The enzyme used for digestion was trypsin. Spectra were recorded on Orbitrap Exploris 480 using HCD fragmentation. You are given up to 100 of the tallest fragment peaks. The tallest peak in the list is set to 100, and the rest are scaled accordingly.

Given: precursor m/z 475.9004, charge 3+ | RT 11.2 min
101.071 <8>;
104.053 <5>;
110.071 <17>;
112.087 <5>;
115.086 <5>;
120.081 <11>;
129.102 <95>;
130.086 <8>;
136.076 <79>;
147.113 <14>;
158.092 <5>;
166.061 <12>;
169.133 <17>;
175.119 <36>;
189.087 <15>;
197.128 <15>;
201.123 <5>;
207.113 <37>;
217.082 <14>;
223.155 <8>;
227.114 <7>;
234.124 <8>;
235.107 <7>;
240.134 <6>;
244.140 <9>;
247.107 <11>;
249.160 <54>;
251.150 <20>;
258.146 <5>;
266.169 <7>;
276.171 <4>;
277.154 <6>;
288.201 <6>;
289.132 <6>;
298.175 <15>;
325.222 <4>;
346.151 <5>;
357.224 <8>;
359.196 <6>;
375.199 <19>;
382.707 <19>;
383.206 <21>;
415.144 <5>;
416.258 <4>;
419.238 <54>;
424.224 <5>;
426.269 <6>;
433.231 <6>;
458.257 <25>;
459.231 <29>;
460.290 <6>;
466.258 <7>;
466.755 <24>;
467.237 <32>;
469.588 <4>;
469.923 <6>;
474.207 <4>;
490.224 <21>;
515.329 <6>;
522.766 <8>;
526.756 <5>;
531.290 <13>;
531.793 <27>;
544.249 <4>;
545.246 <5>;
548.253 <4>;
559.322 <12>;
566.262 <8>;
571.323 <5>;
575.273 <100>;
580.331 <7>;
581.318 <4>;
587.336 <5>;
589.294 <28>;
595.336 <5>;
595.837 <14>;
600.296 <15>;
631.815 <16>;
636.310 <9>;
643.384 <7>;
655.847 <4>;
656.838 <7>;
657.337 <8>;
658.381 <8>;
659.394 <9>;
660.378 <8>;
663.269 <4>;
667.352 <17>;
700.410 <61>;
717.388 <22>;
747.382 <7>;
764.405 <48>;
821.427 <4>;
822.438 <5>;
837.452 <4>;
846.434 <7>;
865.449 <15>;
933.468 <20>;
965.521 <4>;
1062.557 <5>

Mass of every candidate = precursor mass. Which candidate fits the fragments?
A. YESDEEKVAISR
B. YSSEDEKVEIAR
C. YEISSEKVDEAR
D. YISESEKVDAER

The peptide is YISESEKVDAER (D). Number of matched b and y ions: 3 for A, 2 for B, 10 for C and 12 for D.

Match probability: 99%
Assignments:
- 112.087: imm. R-NH3
- 136.076: imm. Y
- 158.092: y1-NH3
- 175.119: y1
- 249.160: a2
- 277.154: b2
- 359.196: y6^2
- 375.199: y3
- 467.237: y8^2
- 490.224: y4
- 566.262: y10-H2O^2
- 575.273: y10^2
- 589.294: y5
- 631.815: y11^2
- 717.388: y6
- 846.434: y7
- 933.468: y8
Probable co-eluting peptide: SFKPVTPSNRYK (3+, m/z 475.26): y1 147.113, b2 235.107, b5 559.322, y5 667.352, y6 764.405, y7 865.449